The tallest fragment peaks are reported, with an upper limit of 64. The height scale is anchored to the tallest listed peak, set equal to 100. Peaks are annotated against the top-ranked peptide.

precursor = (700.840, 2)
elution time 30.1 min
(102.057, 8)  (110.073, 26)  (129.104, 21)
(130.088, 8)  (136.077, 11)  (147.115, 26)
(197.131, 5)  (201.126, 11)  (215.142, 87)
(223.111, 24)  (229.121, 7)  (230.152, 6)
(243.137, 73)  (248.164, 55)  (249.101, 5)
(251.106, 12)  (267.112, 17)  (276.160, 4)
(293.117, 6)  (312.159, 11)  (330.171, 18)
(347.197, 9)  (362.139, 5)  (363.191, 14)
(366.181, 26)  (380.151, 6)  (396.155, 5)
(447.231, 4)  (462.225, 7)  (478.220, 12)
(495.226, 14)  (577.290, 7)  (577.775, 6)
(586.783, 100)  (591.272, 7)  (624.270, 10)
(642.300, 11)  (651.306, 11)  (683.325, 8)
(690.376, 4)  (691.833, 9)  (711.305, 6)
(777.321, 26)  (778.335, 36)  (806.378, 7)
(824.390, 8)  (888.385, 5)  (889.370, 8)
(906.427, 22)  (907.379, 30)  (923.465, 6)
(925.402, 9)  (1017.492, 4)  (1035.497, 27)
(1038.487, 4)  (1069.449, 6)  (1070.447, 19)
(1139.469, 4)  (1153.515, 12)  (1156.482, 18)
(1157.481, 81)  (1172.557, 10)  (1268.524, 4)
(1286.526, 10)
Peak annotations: y10²⁺ = 586.783, y2 = 248.164, y9 = 1035.497, H immonium = 110.073, y1 = 147.115, b3 = 366.181, y1-H2O = 129.104, EH internal = 267.112, y3 = 363.191, b4 = 495.226, y4 = 478.220, b10 = 1153.515, y11²⁺ = 651.306, a2 = 201.126, y11-H2O²⁺ = 642.300, b5 = 624.270, y10 = 1172.557, parent-H2O²⁺ = 691.833, y1-NH3 = 130.088, b7 = 824.390, E immonium = 102.057, y5 = 577.290, b2 = 229.121, b7-H2O = 806.378, y10-H2O²⁺ = 577.775, y2-H2O = 230.152, b8 = 923.465, b6 = 711.305, EH-H2O internal = 249.101, EHE internal = 396.155, y9-H2O = 1017.492, y6 = 690.376, b9 = 1038.487
Hits: {"VEHEESLVDDTK": "99%"}
Modifications: none; Molecular formula: C58H93N15O25; Share of listed intensity explained: 47%; Bond coverage: 11 of 11; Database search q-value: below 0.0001; Organism: Leuconostoc gelidum; Neutral mass: 1399.665 Da
Probable co-eluting peptide: LESYEGEEDAEK (2+), giving b2 = 243.137, y2 = 276.160, b3 = 330.171, y3 = 347.197, y4 = 462.225, y5 = 591.272, y9 = 1069.449, y10 = 1156.482

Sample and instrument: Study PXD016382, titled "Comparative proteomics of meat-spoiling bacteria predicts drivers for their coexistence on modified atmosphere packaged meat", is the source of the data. The peptides result from digestion with trypsin. Instrument: Q Exactive HF-X (fragmentation by HCD).